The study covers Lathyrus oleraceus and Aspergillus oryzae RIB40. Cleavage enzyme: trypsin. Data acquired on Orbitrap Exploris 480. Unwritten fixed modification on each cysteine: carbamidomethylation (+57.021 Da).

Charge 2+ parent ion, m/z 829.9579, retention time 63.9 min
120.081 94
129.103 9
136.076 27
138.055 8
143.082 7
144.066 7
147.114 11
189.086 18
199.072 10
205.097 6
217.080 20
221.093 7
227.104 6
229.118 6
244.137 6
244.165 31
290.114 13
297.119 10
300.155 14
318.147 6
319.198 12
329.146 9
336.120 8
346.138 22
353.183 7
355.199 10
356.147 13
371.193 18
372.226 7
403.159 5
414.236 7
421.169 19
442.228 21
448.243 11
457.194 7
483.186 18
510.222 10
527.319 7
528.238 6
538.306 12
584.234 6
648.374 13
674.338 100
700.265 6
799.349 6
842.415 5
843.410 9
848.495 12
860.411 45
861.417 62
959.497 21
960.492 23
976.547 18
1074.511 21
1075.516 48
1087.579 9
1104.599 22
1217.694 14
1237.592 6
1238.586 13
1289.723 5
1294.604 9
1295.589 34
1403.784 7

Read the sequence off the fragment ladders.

The precursor has m/z 829.9579 and charge 2+, which gives a neutral mass of 1657.901 Da.

Beginning at water plus a proton (19.018), read the y ions from the C-terminus:
y1 147.114: +128.096 = K
y2 244.165: +97.051 = P
y3 372.226: +128.061 = Q
y5 648.374: +276.148 = maybe L/I + Y; order not shown
y7 848.495: +200.121 = maybe L/I + S, or T + V; order not shown
y8 976.547: +128.052 = Q
y9 1104.599: +128.052 = Q
y10 1217.694: +113.095 = L/I
Subtracting the last y ion from MH+: 441.21 = residues not identified by this step

Here is the b series, read from the N-terminus and starting from a proton (1.007):
b2 143.082: +142.075 = a mass that would fit A + A
b4 371.193: +228.111 = maybe D + L/I, or E + V, or M + P; order not shown
b5 442.228: +71.035 = A

From these steps alone: (142.075 Da)(228.111 Da)ALQQ(200.121 Da)(276.148 Da)QPK. Any L could be I.

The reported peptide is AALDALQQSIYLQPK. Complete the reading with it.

142.075: AA, 142.074 by calculation
228.111: LD, 228.111 by calculation
200.121: SI, 200.116 by calculation
276.148: YL, 276.147 by calculation
Whole peptide: calculated 1657.904 Da, measured 1657.901.

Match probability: 0.99
What each peak is:
129.103,y1-H2O
136.076,immonium Y
143.082,b2
147.114,y1
244.165,y2
300.155,int. ALD
353.183,b4-H2O
355.199,y3-NH3
371.193,b4
372.226,y3
414.236,a5
442.228,b5
648.374,y5
848.495,y7
976.547,y8
1087.579,y9-NH3
1104.599,y9
1217.694,y10
Another precursor seems to contribute: DTFGYDVWPEETAK/2 at m/z 829.37, with b2 217.080, y3 319.198, y4 448.243, b5 584.234, y6 674.338, y9 1074.511, y11 1294.604